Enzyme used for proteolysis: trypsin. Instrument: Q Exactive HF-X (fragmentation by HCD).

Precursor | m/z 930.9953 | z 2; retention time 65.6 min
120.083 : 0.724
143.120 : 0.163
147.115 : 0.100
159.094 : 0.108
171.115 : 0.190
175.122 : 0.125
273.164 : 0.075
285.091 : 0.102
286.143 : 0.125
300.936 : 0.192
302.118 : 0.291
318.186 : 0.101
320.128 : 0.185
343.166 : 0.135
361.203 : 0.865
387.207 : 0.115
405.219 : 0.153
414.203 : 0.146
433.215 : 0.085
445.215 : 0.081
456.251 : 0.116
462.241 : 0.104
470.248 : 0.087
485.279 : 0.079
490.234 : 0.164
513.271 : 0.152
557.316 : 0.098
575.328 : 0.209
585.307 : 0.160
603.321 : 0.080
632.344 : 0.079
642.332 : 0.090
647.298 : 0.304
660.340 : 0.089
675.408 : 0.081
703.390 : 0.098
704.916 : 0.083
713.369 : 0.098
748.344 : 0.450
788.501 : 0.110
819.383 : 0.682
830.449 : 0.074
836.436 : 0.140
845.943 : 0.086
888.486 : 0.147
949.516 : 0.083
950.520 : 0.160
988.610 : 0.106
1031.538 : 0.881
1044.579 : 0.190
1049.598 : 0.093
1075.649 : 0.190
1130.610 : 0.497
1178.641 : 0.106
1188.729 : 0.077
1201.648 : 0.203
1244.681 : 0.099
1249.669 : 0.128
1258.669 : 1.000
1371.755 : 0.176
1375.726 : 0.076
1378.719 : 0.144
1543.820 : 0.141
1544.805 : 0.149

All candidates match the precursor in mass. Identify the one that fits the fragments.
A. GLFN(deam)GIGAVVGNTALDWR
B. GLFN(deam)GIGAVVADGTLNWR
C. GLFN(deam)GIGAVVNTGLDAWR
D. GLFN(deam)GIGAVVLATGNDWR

Option: D; peptide: GLFN(deam)GIGAVVLATGNDWR. b and y ions matched: 15 for A, 15 for B, 15 for C and 18 for D.

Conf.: 0.99
Annotation: F immonium 120.083 | a2 143.120 | W immonium 159.094 | b2 171.115 | y1 175.122 | N(deam)GI internal 286.143 | DW internal 302.118 | b3 318.186 | FN(deam)G internal 320.128 | N(deam)GIG internal 343.166 | y2 361.203 | a4 405.219 | b4 433.215 | a5 462.241 | b5 490.234 | a6 575.328 | b6-18 585.307 | b6 603.321 | a7 632.344 | b7-18 642.332 | y5 647.298 | b7 660.340 | b8-18 713.369 | y6 748.344 | y7 819.383 | b9 830.449 | y16^2 845.943 | y9 1031.538 | y10 1130.610 | y11 1201.648 | y12 1258.669 | y13 1371.755